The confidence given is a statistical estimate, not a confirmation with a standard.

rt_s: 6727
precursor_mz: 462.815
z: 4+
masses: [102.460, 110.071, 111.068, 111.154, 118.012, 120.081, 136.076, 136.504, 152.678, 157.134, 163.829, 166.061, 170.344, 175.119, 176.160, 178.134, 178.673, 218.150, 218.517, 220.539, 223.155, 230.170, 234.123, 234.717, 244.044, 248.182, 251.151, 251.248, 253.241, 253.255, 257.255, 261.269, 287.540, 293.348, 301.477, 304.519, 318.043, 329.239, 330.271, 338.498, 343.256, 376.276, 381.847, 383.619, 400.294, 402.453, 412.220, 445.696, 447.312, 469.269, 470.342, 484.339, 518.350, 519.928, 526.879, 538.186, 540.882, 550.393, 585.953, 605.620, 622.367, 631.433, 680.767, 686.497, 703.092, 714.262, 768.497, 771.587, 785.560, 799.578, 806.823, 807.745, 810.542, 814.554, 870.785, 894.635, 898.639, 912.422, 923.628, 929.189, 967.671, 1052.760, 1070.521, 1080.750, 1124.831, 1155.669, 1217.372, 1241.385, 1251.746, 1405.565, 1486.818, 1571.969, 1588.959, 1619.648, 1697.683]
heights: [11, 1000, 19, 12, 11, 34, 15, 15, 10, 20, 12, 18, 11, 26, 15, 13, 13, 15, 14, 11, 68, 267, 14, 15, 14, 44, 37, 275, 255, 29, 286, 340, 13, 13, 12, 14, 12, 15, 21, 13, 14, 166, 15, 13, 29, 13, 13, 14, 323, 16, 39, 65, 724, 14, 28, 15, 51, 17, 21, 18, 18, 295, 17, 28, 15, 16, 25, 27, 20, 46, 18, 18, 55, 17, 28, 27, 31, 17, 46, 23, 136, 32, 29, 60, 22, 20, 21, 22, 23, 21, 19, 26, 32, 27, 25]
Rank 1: [+229.1629]-VK[+229.1629]LPALHIAAK[+229.1629]
Confidence in the match: high, 99%
Elemental formula: C79[13C]12H157N18[15N]3O18
Matched intensity: 57%
Source protein: Ankyrin (MGAL_10B052103, A0A8B6H9A3)
Position in protein: 156-166
Taxon: Mytilus galloprovincialis
Annotated peaks: y1 (376.276), y2 (447.312), y3 (518.350), y4 (631.433), y5 (768.497), b1 (329.239), b2 (686.497), b3 (799.578), b3 2+ (400.294), b5 (967.671), b5 2+ (484.339), b6 (1080.750), b6 2+ (540.882), a3 (771.587), a6 (1052.760), int(LH-CO) (223.155), int(LH) (251.151), immonium H (110.071), tag ion (230.170)

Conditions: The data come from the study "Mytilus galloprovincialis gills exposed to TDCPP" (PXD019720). Sample from Mytilus galloprovincialis. The sample: run type: fraction series; material: gills; mixed conditions: control, solvent control (acetone) and TDCPP 10 µg/L at 7 and 28 days; extract: high pH reversed-phase peptide fraction; fraction: fraction 8. The digestion used trypsin. MS used: LTQ Orbitrap Elite.